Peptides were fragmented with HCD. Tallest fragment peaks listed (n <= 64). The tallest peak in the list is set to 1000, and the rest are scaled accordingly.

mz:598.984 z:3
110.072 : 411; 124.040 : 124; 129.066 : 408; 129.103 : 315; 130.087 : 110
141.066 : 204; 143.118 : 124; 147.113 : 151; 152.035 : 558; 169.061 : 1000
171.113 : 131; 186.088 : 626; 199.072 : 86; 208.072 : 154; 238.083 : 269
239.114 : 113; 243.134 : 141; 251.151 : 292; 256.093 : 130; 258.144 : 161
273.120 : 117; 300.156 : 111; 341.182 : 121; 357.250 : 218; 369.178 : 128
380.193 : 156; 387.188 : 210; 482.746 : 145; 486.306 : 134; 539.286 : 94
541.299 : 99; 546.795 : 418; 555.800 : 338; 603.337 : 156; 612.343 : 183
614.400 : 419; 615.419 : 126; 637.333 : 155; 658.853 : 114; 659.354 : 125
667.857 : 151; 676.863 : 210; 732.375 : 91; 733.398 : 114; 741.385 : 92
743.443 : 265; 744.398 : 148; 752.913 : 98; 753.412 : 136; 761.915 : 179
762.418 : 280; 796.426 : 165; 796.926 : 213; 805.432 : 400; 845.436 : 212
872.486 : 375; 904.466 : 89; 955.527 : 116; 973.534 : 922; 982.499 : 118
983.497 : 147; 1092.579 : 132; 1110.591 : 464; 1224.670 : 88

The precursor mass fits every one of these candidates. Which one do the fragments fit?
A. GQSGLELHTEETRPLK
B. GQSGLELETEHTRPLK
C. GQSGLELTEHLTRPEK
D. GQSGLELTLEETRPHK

A, i.e. GQSGLELHTEETRPLK.

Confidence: 99%
Ion assignments:
147.113	y1
357.250	y3
614.400	y5
743.443	y6
872.486	y7
973.534	y8
1110.591	y9
555.800	y9++
612.343	y10++
676.863	y11++
733.398	y12++
761.915	y13++
805.432	y14++
186.088	b2
273.120	b3
129.103	y1-H2O
130.087	y1-NH3
955.527	y8-H2O
1092.579	y9-H2O
546.795	y9-H2O++
603.337	y10-H2O++
667.857	y11-H2O++
752.913	y13-H2O++
796.426	y14-H2O++
796.926	y14-NH3++
169.061	b2-NH3
256.093	b3-NH3
143.118	int. GL-CO
171.113	int. GL
239.114	int. HT
243.134	int. LE
251.151	int. LH
258.144	int. SGL
300.156	int. GLE
380.193	int. ELH
387.188	int. SGLE
110.072	imm H
753.412	y13-H2O++ 13C
762.418	y13++ 13C